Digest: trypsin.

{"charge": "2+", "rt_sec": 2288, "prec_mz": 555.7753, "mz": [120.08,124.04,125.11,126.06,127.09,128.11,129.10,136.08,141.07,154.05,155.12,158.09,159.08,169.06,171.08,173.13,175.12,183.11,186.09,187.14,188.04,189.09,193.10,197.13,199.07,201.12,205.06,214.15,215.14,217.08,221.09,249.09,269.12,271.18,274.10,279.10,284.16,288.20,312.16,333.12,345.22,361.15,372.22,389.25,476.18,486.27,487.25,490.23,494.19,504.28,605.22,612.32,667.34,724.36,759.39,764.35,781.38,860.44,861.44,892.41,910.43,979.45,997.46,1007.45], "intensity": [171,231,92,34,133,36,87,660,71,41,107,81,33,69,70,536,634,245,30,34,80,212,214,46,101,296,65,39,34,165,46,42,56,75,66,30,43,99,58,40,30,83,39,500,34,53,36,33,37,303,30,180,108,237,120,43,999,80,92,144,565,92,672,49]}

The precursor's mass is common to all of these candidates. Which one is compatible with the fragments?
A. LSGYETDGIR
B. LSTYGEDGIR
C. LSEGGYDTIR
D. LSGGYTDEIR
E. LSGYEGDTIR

(C)
Match counts for b and y ions: 6 for A, 6 for B, 10 for C, 5 for D and 7 for E.

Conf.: 0.99
Identified fragments:
- 175.12: y1
- 288.20: y2
- 389.25: y3
- 504.28: y4
- 667.34: y5
- 724.36: y6
- 781.38: y7
- 910.43: y8
- 997.46: y9
- 201.12: b2
- 158.09: y1-NH3
- 271.18: y2-NH3
- 372.22: y3-NH3
- 486.27: y4-H2O
- 487.25: y4-NH3
- 764.35: y7-NH3
- 892.41: y8-H2O
- 979.45: y9-H2O
- 490.23: y9-H2O++
- 183.11: b2-H2O
- 312.16: b3-H2O
- 173.13: a2
- 187.14: int. TI-CO
- 189.09: int. SE-CO
- 193.10: int. GY-CO
- 197.13: int. TI-H2O
- 199.07: int. SE-H2O
- 215.14: int. TI
- 217.08: int. SE
- 221.09: int. GY
- 274.10: int. SEG
- 279.10: int. YD
- 136.08: immonium Y